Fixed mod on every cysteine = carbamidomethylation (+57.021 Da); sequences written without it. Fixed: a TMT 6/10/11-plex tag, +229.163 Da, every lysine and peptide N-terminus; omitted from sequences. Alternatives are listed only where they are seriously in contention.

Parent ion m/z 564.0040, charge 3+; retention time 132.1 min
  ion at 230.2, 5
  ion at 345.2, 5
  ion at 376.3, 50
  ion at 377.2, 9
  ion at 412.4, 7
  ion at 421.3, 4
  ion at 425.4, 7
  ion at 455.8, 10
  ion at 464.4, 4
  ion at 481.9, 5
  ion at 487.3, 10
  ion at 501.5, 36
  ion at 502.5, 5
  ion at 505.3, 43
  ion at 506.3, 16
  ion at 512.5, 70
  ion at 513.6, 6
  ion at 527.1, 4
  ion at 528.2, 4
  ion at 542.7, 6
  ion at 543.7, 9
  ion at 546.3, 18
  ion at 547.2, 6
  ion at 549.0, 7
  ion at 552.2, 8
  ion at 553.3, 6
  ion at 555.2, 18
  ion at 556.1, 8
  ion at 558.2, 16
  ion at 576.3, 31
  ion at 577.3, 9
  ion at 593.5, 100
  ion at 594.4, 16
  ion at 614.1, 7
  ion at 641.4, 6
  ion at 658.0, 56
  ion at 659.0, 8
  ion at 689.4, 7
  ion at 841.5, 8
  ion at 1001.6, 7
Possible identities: {"AVQLSLCLAEK": "very high"}
Modified residues: only the fixed ones
Molecular formula: C69[13C]8H134N16[15N]2O21S
Precursor mass error: +0.1 ppm
Matched intensity: 64%
Protein's organism: Homo sapiens
Order not fixed by the main ion series: A1-L4
Labelled peaks: 593.5 b9++ | 658.0 b10++ | 376.3 y1 | 505.3 y2 | 501.5 b7++ | 576.3 y3 | 506.3 y2 iso1 | 487.3 y2-H2O | 577.3 y3 iso1 | 377.2 y1 iso1 | 841.5 b6 | 1001.6 b7 | 549.0 b8-H2O++ | 412.4 b6-H2O++ | 689.4 y4 | 425.4 y5++ | 641.4 b4 | 345.2 y4++ | 481.9 y6++ | 421.3 b6++

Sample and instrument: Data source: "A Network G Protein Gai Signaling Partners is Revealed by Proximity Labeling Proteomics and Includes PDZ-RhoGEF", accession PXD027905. Species: Homo sapiens. Proteins were subjected to digestion with trypsin. The instrument in this experiment was Orbitrap Fusion; ions were fragmented by CID. Fragment tolerance: 0.5 m/z.